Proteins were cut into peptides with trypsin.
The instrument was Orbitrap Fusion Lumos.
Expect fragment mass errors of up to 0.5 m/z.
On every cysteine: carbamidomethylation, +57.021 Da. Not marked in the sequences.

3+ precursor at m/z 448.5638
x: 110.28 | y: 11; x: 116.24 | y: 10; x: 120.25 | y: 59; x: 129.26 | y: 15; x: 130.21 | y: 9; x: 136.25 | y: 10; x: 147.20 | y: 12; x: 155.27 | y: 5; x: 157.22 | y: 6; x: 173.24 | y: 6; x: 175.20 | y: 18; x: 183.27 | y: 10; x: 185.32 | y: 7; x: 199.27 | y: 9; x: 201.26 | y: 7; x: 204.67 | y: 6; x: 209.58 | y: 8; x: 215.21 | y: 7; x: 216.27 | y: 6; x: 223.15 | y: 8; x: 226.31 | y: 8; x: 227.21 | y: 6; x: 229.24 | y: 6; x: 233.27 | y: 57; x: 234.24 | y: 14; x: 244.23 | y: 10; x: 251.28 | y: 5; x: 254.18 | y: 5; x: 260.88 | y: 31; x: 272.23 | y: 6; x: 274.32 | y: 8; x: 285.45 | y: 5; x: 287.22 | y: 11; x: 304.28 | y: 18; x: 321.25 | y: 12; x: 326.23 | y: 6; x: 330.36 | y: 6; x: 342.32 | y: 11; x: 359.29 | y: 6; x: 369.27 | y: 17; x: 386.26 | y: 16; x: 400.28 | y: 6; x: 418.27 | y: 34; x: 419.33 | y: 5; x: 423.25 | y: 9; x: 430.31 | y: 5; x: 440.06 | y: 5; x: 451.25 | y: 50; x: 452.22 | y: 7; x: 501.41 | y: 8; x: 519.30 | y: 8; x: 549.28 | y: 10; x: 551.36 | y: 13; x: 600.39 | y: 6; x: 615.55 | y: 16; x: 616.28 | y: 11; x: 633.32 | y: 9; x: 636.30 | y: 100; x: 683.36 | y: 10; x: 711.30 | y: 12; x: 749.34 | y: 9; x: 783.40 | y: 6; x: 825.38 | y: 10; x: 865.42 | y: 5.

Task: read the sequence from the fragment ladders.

Taking the precursor at m/z 448.5638 with its charge of 3+, we get a neutral mass of 1342.670 Da.

y series, C-terminal end first, starting from the mass of water plus a proton (19.018):
y1 147.20: +128.18 = K/Q
y2 234.24: +87.04 = S
y3 321.25: +87.01 = S
y4 418.27: +97.02 = P
y5 519.30: +101.03 = T
y6 633.32: +114.02 = N
The last y ion falls 710.36 short of MH+, which corresponds to an unread stretch

b series, read from the N-terminus, beginning at a proton (1.007):
b2 304.28: +303.27 = a gap that fits F + R, or M(+15.99) + R (order open)
b3 451.25: +146.97 = F
b5 711.30: +260.05 = a gap that fits E + M, or F + L/I, or L/I + M(+15.99), or P + Y (order open)
b6 825.38: +114.08 = N

What the steps support is [303.27]F[260.05]NTPSS(K/Q); they leave the rest open.

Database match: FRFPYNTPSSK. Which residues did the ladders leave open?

- FR: calculated 303.170, observed 303.27
- PY: calculated 260.116, observed 260.05
Its calculated mass is 1342.667 Da, and the precursor gives 1342.670.

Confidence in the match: 99%
Fragment assignments: immonium F (120.25), b3 (451.25), y4 (418.27), b2 (304.28), y1-H2O (129.26), y2 (234.24), b5 (711.30), y3 (321.25), y1 (147.20), b2-NH3 (287.22), immonium Y (136.25), b6 (825.38), a3 (423.25), y6 (633.32), b3²⁺ (226.31), y5 (519.30), b3 isotope (452.22), y4-H2O (400.28), y5-H2O²⁺ (251.28), y4 isotope (419.33)